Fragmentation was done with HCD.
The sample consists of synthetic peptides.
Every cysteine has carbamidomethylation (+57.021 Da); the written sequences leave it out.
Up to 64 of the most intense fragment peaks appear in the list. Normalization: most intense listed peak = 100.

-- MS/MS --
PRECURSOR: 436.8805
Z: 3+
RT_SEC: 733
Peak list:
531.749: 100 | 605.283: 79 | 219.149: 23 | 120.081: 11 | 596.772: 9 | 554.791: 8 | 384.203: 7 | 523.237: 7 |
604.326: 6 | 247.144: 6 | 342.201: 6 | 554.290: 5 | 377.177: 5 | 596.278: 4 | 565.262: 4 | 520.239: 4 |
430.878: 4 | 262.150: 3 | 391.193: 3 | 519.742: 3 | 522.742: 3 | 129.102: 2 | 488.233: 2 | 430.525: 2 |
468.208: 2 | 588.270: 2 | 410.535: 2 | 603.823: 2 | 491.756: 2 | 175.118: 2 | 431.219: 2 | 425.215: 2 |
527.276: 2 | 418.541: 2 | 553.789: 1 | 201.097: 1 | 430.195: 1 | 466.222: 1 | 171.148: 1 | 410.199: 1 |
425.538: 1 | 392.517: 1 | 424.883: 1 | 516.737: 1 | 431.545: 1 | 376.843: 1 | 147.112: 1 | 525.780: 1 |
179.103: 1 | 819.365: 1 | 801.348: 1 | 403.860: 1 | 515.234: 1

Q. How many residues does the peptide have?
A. It contains 11 residues.

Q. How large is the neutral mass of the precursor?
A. 1307.620 Da, obtained as 3 × (m/z − 1.00728).

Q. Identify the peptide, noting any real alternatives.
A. VFSRQGNEESR
Match confidence: near certain

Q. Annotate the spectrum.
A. immonium F at 120.081; y1 at 175.118; a2 at 219.149; b2 at 247.144; y2 at 262.150; y3 at 391.193; y10^3+ at 403.860; precursor-H2O^3+ at 430.878; y8^2+ at 488.233; y4 at 520.239; y9-H2O^2+ at 522.742; y9-NH3^2+ at 523.237; y9^2+ at 531.749; y10-H2O^2+ at 596.278; y10-NH3^2+ at 596.772; y10^2+ at 605.283; y7-H2O at 801.348; y7 at 819.365